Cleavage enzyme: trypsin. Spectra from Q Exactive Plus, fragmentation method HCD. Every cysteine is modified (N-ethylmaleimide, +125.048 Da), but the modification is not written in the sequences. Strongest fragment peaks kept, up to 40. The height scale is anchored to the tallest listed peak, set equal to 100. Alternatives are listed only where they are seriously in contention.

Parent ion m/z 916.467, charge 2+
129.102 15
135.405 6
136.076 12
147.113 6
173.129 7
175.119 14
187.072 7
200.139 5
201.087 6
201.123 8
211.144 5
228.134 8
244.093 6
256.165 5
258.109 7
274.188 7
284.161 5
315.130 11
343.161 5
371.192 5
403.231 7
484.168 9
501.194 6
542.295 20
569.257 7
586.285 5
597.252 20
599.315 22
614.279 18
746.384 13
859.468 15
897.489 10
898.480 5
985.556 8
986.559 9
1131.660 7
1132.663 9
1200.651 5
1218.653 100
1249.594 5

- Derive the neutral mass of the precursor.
  Multiplying (m/z − 1.00728) by 2 gives a neutral mass of 1830.919 Da.

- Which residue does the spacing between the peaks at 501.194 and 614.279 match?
  A gap of 113.085 fits leucine or isoleucine (L/I), residue mass 113.084.

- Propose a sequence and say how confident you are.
  GEAENIPYVLFGPPGSGK, probability 99%

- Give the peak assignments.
  1218.653 → y12
599.315 → y7
597.252 → b6-NH3
542.295 → y6
614.279 → b6
129.102 → y1-H2O
859.468 → y9
746.384 → y8
136.076 → imm(Y)
315.130 → int. AEN
484.168 → b5-NH3
228.134 → int. NI
187.072 → b2
258.109 → b3
244.093 → int. EN
147.113 → y1
501.194 → b5
201.087 → int. EA
1200.651 → y12-H2O
586.285 → a6
200.139 → int. NI-CO
211.144 → int. IP

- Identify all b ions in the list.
  b2, b3, b5 and b6.